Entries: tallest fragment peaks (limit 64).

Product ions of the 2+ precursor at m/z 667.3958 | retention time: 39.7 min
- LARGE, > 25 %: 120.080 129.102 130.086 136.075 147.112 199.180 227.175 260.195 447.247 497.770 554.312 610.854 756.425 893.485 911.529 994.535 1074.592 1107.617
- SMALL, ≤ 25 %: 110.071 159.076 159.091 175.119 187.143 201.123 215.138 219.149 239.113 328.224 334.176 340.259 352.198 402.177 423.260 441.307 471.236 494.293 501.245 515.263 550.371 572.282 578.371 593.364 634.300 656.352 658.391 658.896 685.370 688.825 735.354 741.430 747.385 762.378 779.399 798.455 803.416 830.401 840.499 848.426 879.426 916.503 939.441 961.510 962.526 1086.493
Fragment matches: y1+ = 147.112 | y2+ = 260.195 | y3+ = 423.260 | y4+ = 494.293 | y5+ = 593.364 | y6+ = 756.425 | y7+ = 893.485 | y7++ = 447.247 | y8+ = 994.535 | y8++ = 497.770 | y9+ = 1107.617 | y9++ = 554.312 | y10++ = 610.854 | b2+ = 227.175 | b3+ = 340.259 | b4+ = 441.307 | b5+ = 578.371 | b6+ = 741.430 | b7+ = 840.499 | b8+ = 911.529 | b9+ = 1074.592 | y1-H2O+ = 129.102 | y1-NH3+ = 130.086 | a2+ = 199.180 | a5+ = 550.371 | precursor-H2O++ = 658.391 | int LT-CO = 187.143 | int LT = 215.138 | int TH = 239.113 | int LLT = 328.224 | int YVA = 334.176 | int LTH = 352.198 | int THY = 402.177 | int HYVA = 471.236 | int THYV = 501.245 | int LTHY = 515.263 | immonium H = 110.071 | immonium Y = 136.075 | precursor-H2O++ M+1 = 658.896
Candidate: LLLTHYVAYLK
Est. probability: 99%
Modified residues: none
Elemental formula: C66H104N14O15
Monoisotopic mass: 1332.7806 Da
Error: -2.6 ppm
Backbone bonds with an ion: 10 of 10
From protein: 17-beta-hydroxysteroid dehydrogenase type 3 (HSD17B3, P37058)
Location: 294-304
Observed mass: 1332.777 Da
Order not fixed by the main ion series: none

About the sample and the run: Derived from Homo sapiens. Enzyme used for proteolysis: trypsin. Ions fragmented via HCD.